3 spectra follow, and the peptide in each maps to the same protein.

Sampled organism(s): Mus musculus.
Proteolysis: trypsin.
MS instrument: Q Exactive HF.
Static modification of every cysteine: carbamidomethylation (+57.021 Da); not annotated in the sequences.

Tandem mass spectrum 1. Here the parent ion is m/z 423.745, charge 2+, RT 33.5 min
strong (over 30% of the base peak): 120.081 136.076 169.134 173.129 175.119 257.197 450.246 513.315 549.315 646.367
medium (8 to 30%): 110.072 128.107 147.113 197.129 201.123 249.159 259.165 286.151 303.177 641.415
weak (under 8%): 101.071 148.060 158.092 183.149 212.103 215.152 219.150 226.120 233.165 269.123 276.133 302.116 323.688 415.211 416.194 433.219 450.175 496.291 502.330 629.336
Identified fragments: 450.246: y3, 646.367: y5, 173.129: a2, 549.315: y4, 169.134: internal PV-CO, 120.081: imm F, 175.119: y1, 201.123: b2, 197.129: internal PV, 286.151: y2-NH3, 303.177: y2, 276.133: internal FQ, 433.219: y3-NH3, 158.092: y1-NH3, 323.688: y5++, 629.336: y5-NH3, 101.071: imm Q
Proposed sequence: SIPVFQR
Conf.: confident, 99%
Other candidates: nothing close

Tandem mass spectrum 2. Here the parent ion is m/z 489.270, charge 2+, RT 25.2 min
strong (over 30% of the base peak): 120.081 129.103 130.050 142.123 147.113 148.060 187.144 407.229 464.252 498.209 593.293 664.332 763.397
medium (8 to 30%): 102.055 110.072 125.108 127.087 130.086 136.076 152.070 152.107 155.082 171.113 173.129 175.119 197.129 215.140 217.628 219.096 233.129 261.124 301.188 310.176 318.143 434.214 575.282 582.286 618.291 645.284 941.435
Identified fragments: 464.252: y4, 664.332: y6, 763.397: y7, 407.229: y3, 187.144: a2, 147.113: y1, 129.103: y1-H2O, 593.293: y5, 136.076: imm Y, 197.129: b2-H2O, 215.140: b2, 155.082: internal GP, 102.055: imm E, 318.143: internal GPY, 233.129: internal PY-CO, 130.086: y1-NH3, 127.087: internal GP-CO, 310.176: y2, 261.124: internal PY, 171.113: internal VA, 575.282: y5-H2O
Proposed sequence: LTVAEGPYK
Conf.: confident, 99%
Other candidates: nothing close

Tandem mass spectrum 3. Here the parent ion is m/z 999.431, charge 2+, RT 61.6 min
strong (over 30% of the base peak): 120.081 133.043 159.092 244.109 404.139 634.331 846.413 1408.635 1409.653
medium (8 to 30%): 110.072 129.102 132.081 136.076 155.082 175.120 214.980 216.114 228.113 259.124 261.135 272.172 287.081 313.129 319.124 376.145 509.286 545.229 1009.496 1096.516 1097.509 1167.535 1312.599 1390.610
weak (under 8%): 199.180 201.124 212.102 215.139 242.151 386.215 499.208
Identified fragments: 846.413: y7, 133.043: imm C(cam), 634.331: y5, 404.139: b3, 244.109: b2, 1408.635: y13, 159.092: imm W, 120.081: imm F, 136.076: imm Y, 272.172: y2, 216.114: a2, 376.145: a3, 175.120: y1, 1096.516: y9, 1167.535: y10, 155.082: internal PG, 386.215: y3, 212.102: internal NP
Proposed sequence: GWCWPGSASYPDFTNPR
Conf.: confident, 99%
Other candidates: nothing close

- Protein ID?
  Neutral alpha-glucosidase AB (Ganab, Q8BHN3).

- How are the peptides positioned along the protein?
  LTVAEGPYK (140-148), GWCWPGSASYPDFTNPR (500-516), SIPVFQR (799-805).

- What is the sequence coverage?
  That is 33 of 944 residues, so 3%.